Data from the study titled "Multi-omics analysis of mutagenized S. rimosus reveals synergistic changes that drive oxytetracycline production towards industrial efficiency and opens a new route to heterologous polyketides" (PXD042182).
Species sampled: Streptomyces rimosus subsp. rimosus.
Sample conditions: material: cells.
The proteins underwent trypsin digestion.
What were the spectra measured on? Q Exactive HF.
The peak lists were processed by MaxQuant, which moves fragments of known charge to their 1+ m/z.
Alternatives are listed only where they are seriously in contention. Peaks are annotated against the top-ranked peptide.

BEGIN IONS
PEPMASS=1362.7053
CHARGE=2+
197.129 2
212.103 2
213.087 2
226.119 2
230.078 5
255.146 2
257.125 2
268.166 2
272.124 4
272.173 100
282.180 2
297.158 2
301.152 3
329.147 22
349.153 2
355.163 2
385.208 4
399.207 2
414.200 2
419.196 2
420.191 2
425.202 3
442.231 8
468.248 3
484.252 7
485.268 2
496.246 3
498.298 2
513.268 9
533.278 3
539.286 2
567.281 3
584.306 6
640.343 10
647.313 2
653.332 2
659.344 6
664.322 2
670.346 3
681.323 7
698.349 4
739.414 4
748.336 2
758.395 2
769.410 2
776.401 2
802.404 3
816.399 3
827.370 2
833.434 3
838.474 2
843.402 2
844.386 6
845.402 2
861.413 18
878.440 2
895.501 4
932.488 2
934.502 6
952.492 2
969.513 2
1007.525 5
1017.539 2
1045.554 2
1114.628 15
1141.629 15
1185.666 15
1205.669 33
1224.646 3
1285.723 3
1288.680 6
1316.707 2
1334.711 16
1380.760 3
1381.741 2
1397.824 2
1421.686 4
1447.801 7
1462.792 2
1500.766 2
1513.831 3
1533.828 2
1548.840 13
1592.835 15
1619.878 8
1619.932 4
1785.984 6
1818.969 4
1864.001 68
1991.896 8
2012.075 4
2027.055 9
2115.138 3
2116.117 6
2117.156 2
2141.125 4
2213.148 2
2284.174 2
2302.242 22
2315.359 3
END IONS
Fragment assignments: y2 (272.17); y4 (484.25); y6 (640.34); y7 (739.41); y8 (838.47); y9 (895.50); y12 (1205.67); y13 (1334.71); y14 (1447.80); y15 (1548.84); y16 (1619.88); y18 (1864.00); y19 (2027.06); y20 (2141.13); b2 (230.08); b3 (329.15); b4 (442.23); b5 (513.27); b6 (584.31); b7 (698.35); b8 (861.41); y2-NH3 (255.15); y13-H2O (1316.71); y13-NH3++ (659.34); b4-NH3 (425.20); b5-NH3 (496.25); b6-NH3 (567.28); b7-NH3 (681.32); b8-H2O (843.40); b8-NH3 (844.39); a3 (301.15); internal VP (197.13); internal PN (212.10); internal PD (213.09); internal AAN (257.13); internal ANY (349.15); internal AANY (420.19)
Putative IDs:
#1 NDVLAANYPFATIEPNVGVVGVPDPR, probability 99%
Elemental formula: C123H190N32O38 | Monoisotopic mass: 2723.3919 Da | Mass error: +1.5 ppm | Intensity explained: 62% | Bonds covered: 18 of 25 | From protein: Ribosome-binding ATPase YchF (ychF, A0ABY3YZZ4) | Residues the ladder does not order: N1-D2, P9-F10, P15-V17, G21-V22, P23-D24, P25-R26